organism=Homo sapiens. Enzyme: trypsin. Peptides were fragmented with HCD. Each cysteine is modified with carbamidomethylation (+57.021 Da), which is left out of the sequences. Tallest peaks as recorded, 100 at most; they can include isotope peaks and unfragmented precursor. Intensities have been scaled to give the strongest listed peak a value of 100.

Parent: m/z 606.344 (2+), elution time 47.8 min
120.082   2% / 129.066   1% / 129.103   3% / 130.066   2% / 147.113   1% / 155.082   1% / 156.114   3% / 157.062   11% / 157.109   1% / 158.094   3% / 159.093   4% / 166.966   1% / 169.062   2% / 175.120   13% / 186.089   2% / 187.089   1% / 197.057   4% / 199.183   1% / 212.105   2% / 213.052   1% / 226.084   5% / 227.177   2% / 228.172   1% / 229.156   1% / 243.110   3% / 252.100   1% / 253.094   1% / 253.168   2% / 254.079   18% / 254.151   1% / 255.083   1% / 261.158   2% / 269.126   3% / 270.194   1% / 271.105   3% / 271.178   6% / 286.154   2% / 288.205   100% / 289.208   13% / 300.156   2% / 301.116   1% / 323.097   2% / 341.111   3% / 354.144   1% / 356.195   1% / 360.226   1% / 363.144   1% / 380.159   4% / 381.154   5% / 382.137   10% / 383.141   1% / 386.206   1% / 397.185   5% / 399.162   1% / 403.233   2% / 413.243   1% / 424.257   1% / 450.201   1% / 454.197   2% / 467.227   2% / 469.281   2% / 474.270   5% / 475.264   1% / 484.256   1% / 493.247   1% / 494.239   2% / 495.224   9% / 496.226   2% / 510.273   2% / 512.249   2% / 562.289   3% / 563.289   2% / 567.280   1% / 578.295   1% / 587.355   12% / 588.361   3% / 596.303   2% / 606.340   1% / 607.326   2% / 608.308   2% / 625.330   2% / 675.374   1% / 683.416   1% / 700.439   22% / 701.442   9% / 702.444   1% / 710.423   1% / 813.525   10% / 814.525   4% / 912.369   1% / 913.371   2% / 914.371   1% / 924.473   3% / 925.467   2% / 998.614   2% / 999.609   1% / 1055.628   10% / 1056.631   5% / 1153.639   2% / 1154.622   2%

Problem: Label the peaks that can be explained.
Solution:
* 175.120 = y1 +R
* 288.205 = y2 +L
* 403.233 = y3 +D
* 474.270 = y4 +A
* 587.355 = y5 +I
* 700.439 = y6 +L
* 813.525 = y7 +I
* 998.614 = y9 +GQ
* 1055.628 = y10 +G
* 157.062 = b1 +(ac)-N
* 271.105 = b3 +GG
* 399.162 = b4 +Q
* 512.249 = b5 +I
* 625.330 = b6 +L
* 157.109 = y1-H2O
* 158.094 = y1-NH3
* 270.194 = y2-H2O
* 271.178 = y2-NH3
* 386.206 = y3-NH3
* 683.416 = y6-NH3
* 197.057 = b2-NH3
* 253.094 = b3-H2O
* 254.079 = b3-NH3
* 381.154 = b4-H2O
* 382.137 = b4-NH3
* 494.239 = b5-H2O
* 495.224 = b5-NH3
* 608.308 = b6-NH3
* 129.066 = a1
* 186.089 = a2
* 243.110 = a3
* 484.256 = a5
* 606.340 = parent++
* 199.183 = int. IL-CO
* 227.177 = int. IL
* 300.156 = int. IAD
* 356.195 = int. GGQI
* 413.243 = int. LIAD
* 255.083 = b3-NH3 M+1
* 289.208 = y2 M+1
* 383.141 = b4-NH3 M+1
* 496.226 = b5-NH3 M+1
* 588.361 = y5 M+1
* 701.442 = y6 M+1
* 702.444 = y6 M+2
* 814.525 = y7 M+1
* 1056.631 = y10 M+1

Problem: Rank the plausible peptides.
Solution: (ac)-NGGQILIADLR
Reliability: 99%

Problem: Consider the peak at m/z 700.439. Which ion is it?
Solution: m/z 700.439 = y6; the last 6 residues (LIADLR), charge 1+.

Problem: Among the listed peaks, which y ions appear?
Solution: y1, y2, y3, y4, y5, y6, y7, y9 and y10.

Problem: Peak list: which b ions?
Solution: b1, b3, b4, b5 and b6.

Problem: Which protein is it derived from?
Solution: Protein SEC13 homolog (SEC13, P55735), residues 44 to 54.